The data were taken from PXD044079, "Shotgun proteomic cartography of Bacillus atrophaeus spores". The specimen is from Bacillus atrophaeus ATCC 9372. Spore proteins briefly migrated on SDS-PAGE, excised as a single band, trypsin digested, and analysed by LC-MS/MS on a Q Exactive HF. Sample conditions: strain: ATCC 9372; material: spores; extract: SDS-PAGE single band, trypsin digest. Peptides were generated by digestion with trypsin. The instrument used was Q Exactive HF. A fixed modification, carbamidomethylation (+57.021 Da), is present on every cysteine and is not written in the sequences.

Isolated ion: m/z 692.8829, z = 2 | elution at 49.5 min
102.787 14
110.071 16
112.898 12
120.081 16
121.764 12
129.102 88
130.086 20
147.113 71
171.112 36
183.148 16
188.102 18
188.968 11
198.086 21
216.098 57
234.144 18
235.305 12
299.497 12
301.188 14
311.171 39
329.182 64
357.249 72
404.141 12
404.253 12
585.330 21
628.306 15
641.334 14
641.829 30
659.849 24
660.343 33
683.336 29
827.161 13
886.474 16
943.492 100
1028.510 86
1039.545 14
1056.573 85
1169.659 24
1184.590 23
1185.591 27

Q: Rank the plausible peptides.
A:
  NTILGNGSRDPLK, 0.99

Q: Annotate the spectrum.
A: {"129.10": "y1-H2O", "130.09": "y1-NH3", "147.11": "y1", "171.11": "int. LG", "188.10": "a2", "198.09": "b2-H2O", "216.10": "b2", "301.19": "a3", "311.17": "b3-H2O", "329.18": "b3", "357.25": "y3", "585.33": "y11 2+", "886.47": "y8", "943.49": "y9", "1028.51": "b10", "1039.55": "y10-NH3", "1056.57": "y10", "1169.66": "y11"}

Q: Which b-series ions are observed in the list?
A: b2, b3 and b10.

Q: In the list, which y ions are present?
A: y1, y3, y8, y9, y10 and y11.

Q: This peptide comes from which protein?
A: Bacteriocin-associated integral membrane protein (BATR1942_20270, A0ABM5M486), residues 563 to 575.

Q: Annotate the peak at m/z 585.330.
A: m/z 585.330, ion y11 2+, the last 11 residues (ILGNGSRDPLK), charge 2+.